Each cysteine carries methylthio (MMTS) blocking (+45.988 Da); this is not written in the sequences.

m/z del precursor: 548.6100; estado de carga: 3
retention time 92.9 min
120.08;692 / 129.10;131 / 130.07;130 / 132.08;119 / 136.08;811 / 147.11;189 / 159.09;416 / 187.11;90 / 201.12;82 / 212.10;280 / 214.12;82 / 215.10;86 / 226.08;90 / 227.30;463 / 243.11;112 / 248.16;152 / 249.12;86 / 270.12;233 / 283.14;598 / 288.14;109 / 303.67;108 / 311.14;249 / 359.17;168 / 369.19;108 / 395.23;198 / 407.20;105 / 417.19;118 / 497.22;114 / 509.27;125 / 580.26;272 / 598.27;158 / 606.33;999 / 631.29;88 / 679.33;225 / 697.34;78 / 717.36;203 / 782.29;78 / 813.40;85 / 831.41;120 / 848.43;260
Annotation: 147.11 y1 +K | 248.16 y2 +T | 395.23 y3 +F | 509.27 y4 +N | 606.33 y5 +P | 303.67 y5^2 | 848.43 y7 +NQ | 311.14 b2 +YF | 497.22 b3 +W | 598.27 b4 +T | 697.34 b5 +V | 129.10 y1-H2O | 717.36 y6-NH3 | 831.41 y7-NH3 | 580.26 b4-H2O | 679.33 b5-H2O | 283.14 a2 | 201.12 internal TV | 212.10 internal PN | 214.12 internal VN | 243.11 internal NQ | 249.12 internal FT | 270.12 internal WT-H2O | 288.14 internal WT | 359.17 internal PNF | 120.08 imm. F | 136.08 imm. Y | 159.09 imm. W
Assignment: YFWTVVNQPNFTK - 99%
Mods: none
Calculated mass: 1642.8144 Da
Bond coverage: 10 of 12
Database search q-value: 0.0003
Taxon: Arabidopsis thaliana
Measured neutral mass: 1642.808 Da
Order not fixed by the main ion series: Y1-F2, N7-Q8

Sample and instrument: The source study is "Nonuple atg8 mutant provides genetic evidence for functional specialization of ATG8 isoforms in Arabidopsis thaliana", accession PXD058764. Species: Arabidopsis thaliana. Recorded for this sample: strain: Col-0; material: seedlings, 7-day-old; extract: streptavidin pull-down of biotinylated proteins, on-bead trypsin digest. Protease for the digest: trypsin. MS/MS on Orbitrap Exploris 480, fragmentation by HCD.